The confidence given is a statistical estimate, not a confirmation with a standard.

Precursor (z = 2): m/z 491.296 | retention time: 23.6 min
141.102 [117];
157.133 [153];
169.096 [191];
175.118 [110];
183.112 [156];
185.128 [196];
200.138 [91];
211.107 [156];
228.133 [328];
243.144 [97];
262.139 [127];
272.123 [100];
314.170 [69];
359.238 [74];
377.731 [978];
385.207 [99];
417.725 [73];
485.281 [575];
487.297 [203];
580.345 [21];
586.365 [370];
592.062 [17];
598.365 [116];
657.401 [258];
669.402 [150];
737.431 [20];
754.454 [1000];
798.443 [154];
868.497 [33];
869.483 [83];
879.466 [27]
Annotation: 141.10 int(PA-CO) | 157.13 int(AI-CO) | 169.10 int(PA) | 175.12 y1 | 185.13 int(AI) | 200.14 a2 | 211.11 b2-NH3 | 228.13 b2 | 359.24 y3 | 377.73 y7²⁺ | 487.30 y4 | 580.35 int(PAVQAI) | 586.37 y5 | 657.40 y6 | 737.43 y7-NH3 | 754.45 y7 | 868.50 y8
Best match: INPAVQAIR
Chance of being right: 99%
Mods: none
Elemental formula: C43H76N14O12
Theoretical neutral mass: 980.5767 Da
Explained intensity: 70%
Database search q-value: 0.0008
Measured neutral mass: 980.577 Da

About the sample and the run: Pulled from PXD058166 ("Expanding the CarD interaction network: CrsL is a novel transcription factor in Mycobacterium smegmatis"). Sample species: Mycolicibacterium smegmatis. Conditions of this sample: material: cells; genotype: wild type (untagged); time: stationary phase (24 h); medium: Middlebrook 7H9 with 0.2% glycerol and 0.05% Tween 80; extract: anti-FLAG immunoprecipitation eluate. The digestion used trypsin. The fragmentation method was HCD, and the measurements were made on Orbitrap Fusion Lumos.